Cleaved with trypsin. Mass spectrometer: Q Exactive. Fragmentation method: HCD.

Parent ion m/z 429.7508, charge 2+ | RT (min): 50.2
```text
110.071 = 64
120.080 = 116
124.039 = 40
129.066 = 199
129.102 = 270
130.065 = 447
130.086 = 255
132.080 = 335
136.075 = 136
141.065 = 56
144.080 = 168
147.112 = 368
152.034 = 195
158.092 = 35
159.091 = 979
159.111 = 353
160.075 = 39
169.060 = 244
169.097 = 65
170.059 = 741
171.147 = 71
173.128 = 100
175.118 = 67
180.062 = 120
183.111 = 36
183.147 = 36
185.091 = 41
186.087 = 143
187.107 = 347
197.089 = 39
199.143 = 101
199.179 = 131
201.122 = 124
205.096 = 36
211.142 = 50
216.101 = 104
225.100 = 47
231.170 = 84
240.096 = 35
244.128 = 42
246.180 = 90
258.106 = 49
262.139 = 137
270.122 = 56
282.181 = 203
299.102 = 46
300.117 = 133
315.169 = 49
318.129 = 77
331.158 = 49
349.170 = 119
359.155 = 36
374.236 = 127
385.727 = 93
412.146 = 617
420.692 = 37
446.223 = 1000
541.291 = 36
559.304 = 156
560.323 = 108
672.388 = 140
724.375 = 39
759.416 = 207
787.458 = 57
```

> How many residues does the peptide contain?
Length: 8 residues.

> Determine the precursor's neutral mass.
Mass (neutral) 857.487 Da, computed as (m/z − 1.00728) × 2.

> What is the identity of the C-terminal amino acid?
That is lysine (K).

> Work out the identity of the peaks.
y1 +K	147.11
y2 +D	262.14
y3 +S	349.17
y4 +P	446.22
y5 +L	559.30
y6 +L	672.39
y7 +S	759.42
b2 +VS	187.11
y1-H2O	129.10
y1-NH3	130.09
y2-H2O	244.13
y3-H2O	331.16
y5-H2O	541.29
b2-H2O	169.10
b3-H2O	282.18
a2	159.11
int PSD	300.12

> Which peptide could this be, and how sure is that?
VSLLPSDK
Match probability: 99%

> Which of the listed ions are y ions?
y1, y2, y3, y4, y5, y6 and y7.